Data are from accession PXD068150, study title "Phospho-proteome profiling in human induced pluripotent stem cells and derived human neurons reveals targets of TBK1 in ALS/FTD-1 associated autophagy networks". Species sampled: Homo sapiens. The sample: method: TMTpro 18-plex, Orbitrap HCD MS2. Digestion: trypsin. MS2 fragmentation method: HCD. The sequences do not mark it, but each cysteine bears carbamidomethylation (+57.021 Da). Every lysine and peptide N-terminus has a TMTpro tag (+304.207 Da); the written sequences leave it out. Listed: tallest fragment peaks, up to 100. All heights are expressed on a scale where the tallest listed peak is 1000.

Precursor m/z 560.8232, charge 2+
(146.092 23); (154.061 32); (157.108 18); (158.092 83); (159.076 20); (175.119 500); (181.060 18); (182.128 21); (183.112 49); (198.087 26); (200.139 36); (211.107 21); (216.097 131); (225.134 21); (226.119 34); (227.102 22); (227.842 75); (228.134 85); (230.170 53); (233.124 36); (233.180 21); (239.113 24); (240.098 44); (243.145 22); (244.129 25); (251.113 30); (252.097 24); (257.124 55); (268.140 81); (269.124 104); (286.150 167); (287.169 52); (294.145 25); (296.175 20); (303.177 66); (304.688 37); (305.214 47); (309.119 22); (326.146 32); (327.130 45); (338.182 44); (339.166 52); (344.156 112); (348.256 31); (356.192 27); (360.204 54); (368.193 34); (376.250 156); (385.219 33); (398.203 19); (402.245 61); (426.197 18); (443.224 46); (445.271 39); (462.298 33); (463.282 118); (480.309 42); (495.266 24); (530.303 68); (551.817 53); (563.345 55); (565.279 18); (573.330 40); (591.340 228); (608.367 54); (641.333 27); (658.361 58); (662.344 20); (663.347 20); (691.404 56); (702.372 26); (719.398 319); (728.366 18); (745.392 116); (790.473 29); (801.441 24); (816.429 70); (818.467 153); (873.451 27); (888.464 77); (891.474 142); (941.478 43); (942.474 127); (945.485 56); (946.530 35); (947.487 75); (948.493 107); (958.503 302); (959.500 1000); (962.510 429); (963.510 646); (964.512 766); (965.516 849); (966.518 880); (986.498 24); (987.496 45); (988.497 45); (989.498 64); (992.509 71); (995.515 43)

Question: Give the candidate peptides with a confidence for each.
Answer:
1. ASQQVQR, probability 99%

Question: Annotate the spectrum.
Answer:
157.11: y1-H2O
158.09: y1-NH3
175.12: y1
286.15: y2-NH3
303.18: y2
305.21: intact tag
326.15: internal SQQ-H2O
344.16: internal SQQ
348.26: a1
356.19: internal QQV
376.25: b1
385.22: y3-NH3
402.25: y3
443.22: internal SQQV
445.27: b2-H2O
463.28: b2
530.30: y4
551.82: precursor-H2O++
563.35: a3
573.33: b3-H2O
591.34: b3
641.33: y5-NH3
658.36: y5
691.40: a4
702.37: b4-NH3
719.40: b4
728.37: y6-NH3
745.39: y6
790.47: a5
801.44: b5-NH3
818.47: b5
946.53: b6

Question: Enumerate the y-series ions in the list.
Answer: y1, y2, y3, y4, y5 and y6.